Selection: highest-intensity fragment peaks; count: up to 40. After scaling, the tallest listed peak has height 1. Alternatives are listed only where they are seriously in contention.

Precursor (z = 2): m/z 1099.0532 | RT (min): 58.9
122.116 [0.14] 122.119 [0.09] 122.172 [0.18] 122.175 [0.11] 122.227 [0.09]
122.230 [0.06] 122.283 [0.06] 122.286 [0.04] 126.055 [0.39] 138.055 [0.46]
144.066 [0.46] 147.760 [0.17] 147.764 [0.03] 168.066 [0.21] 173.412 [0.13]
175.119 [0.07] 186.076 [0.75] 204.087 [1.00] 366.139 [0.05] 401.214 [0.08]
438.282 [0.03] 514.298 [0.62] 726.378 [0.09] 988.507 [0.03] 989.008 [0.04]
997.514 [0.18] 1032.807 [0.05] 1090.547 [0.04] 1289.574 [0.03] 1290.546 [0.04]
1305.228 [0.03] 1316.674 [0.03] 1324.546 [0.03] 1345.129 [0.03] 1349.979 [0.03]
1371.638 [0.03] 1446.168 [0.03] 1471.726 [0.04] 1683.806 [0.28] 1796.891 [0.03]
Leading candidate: ALPRPAT(hexnac)T(hexnac)QEPDIPER
Confidence in the match: less likely, 35%
Close rivals: none
Measured neutral mass: 2196.092 Da
Annotation: y4 = 514.298, b12 = 1683.806, y6 = 726.378, y3 = 401.214, y1 = 175.119, b10 = 1471.726, precursor-NH3 2+ = 1090.547, b4 = 438.282, b13 = 1796.891

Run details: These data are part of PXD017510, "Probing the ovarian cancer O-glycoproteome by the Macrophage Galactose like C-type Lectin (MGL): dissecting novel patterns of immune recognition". The specimen is from Homo sapiens. Sample conditions: strain: SKOV-3; material: total cell lysate; genotype: COSMC knockout (SimpleCell); medium: McCoy's 5a with 10% fetal calf serum; health: ovarian cancer; extract: VVA lectin weak affinity chromatography Tn-glycopeptide enrichment. Protease used: trypsin. Measured on Orbitrap Fusion (HCD).